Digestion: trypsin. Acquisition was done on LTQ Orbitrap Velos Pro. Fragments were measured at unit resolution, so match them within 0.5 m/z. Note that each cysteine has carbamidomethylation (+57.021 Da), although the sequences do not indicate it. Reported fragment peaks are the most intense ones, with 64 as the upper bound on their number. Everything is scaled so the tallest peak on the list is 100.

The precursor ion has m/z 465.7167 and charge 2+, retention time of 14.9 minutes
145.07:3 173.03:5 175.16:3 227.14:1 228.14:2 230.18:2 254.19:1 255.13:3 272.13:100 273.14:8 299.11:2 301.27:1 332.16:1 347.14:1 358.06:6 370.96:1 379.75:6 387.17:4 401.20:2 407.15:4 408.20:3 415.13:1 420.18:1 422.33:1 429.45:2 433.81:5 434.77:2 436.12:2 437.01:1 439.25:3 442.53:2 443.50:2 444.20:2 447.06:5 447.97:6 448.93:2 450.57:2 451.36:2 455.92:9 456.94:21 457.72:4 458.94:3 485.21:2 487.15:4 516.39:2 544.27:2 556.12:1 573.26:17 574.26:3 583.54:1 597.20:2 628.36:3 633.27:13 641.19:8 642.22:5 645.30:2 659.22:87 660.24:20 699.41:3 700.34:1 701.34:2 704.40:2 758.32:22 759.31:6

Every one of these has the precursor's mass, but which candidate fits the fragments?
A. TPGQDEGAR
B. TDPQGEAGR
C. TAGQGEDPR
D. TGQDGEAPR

Answer: C

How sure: 0.99
Peaks accounted for:
145.07 → a2
173.03 → b2
175.16 → y1
255.13 → y2-NH3
272.13 → y2
358.06 → b4
379.75 → y7(2+)
387.17 → y3
456.94 → prec-H2O(2+)
544.27 → b6
573.26 → y5
574.26 → y5 M+1
641.19 → b7-H2O
659.22 → b7
660.24 → b7 M+1
758.32 → y7
759.31 → y7 M+1